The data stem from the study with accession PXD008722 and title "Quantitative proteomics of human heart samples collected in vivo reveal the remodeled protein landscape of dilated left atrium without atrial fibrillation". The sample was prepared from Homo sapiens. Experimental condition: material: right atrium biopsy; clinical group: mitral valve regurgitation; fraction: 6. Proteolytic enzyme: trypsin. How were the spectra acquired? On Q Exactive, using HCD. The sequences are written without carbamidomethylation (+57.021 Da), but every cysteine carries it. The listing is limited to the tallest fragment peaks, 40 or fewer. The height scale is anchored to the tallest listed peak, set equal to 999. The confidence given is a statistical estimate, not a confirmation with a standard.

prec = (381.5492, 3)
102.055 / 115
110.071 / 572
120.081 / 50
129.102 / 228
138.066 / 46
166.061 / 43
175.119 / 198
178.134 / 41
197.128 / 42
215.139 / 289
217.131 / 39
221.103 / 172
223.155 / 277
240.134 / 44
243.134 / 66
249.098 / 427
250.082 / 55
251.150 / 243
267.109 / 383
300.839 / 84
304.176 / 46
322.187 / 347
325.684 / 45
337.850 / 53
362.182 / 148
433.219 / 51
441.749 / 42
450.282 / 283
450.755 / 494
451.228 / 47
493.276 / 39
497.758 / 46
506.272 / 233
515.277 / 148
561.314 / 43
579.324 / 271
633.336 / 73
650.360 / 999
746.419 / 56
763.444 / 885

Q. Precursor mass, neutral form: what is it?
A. Neutral mass: 1141.626 Da; formula: (m/z − 1.00728) × 3.

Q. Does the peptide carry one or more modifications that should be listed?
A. Negative.

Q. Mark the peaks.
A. y1 +R at 175.119, y2 +F at 322.187, y3 +K at 450.282, y4 +E at 579.324, y5 +A at 650.360, y5++ at 325.684, y6 +L at 763.444, y7++ +H at 450.755, y7+++ at 300.839, y8++ +E at 515.277, b2 +LE at 243.134, b4 +HL at 493.276, y2-H2O at 304.176, y3-NH3++ at 217.131, y4-H2O at 561.314, y5-NH3 at 633.336, y6-NH3 at 746.419, y7-H2O++ at 441.749, y8-H2O++ at 506.272, b3-H2O at 362.182, a2 at 215.139, internal HL-CO at 223.155, internal EH-H2O at 249.098, internal HL at 251.150, internal EH at 267.109, internal EHLA at 451.228, imm E at 102.055, imm H at 110.071, imm F at 120.081

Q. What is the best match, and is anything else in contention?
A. LEHLAEKFR, high